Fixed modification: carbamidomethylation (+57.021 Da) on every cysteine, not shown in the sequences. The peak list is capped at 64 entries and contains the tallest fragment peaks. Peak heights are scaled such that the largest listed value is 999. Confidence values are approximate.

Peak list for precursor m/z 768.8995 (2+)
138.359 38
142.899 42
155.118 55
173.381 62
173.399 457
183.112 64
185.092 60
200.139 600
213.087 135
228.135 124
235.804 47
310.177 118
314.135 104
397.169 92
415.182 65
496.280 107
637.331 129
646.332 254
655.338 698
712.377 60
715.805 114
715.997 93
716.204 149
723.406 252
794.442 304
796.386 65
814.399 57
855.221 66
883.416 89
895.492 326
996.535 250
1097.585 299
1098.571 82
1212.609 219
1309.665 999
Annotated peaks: no ion series assigned
Likeliest peptide: no confident match

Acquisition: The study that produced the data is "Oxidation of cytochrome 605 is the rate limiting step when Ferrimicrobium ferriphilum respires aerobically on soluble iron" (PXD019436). The material is from Ferrimicrobium acidiphilum DSM 19497. Sample details: run type: fraction series; strain: DSM 19497; material: cells; fraction: basic reverse phase fraction 07. The digestion used trypsin. Spectra were recorded on Orbitrap Fusion using HCD fragmentation.